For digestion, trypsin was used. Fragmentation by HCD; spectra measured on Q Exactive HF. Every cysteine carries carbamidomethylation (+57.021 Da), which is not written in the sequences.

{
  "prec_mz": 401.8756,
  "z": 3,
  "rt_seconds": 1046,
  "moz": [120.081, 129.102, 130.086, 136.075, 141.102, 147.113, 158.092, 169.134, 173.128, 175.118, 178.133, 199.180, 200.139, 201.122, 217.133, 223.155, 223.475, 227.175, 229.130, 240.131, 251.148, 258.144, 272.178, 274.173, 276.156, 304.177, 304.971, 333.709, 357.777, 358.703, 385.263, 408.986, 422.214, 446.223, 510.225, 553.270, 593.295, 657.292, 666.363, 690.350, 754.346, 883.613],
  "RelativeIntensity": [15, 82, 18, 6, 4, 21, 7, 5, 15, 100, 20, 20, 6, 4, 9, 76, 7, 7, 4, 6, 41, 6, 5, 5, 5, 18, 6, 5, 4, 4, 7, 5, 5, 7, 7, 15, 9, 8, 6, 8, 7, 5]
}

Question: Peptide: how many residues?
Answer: 10 residues.

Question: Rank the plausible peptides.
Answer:
- HIAKPFSM[Oxidation]EK | near certain, 99%

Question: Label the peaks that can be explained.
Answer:
immonium F: 120.081
y1-H2O: 129.102
y1-NH3: 130.086
y1: 147.113
b4-NH3++: 217.133
a2: 223.155
b2: 251.148
y2-H2O: 258.144
b5++: 274.173
y2: 276.156
b3-H2O: 304.177
y4-CH4SO: 446.223
y4: 510.225
y5-CH4SO: 593.295
y5: 657.292
y6-CH4SO: 690.350
y6: 754.346

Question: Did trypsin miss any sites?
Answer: No.

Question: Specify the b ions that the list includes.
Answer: b2 and b5.